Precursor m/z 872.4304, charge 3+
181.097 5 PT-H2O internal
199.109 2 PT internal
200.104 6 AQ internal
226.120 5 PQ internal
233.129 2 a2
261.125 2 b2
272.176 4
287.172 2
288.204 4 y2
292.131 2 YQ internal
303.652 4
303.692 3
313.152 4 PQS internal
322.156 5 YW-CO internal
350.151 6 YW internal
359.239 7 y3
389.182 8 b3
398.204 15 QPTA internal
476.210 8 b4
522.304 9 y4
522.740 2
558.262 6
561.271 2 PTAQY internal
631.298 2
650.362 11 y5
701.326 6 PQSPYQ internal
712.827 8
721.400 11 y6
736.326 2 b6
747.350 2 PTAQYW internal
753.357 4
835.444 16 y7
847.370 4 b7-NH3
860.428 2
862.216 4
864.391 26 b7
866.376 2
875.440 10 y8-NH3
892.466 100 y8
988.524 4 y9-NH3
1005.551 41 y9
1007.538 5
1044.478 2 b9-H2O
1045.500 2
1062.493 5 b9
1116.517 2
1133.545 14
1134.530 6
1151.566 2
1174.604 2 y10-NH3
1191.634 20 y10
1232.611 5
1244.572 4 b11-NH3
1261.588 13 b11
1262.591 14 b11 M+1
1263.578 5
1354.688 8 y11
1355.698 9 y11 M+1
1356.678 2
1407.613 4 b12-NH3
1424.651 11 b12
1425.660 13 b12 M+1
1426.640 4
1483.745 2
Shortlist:
1. YPQSPYQPTAQYWLGNAQYALR (confident, 98%)
Mods: none
Elemental formula: C122H171N31O34
Theoretical neutral mass: 2614.2605 Da
Backbone bonds with an ion: 16 of 21
Observed mass: 2614.269 Da

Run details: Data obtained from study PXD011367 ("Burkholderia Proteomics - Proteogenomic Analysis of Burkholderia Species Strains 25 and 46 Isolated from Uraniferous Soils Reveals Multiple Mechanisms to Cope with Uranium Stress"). The sample analysed here came from Burkholderia sp. H5.7(2011). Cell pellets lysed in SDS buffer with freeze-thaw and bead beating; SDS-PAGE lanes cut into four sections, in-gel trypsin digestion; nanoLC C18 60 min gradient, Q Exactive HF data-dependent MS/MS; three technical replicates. Cleaved with trypsin.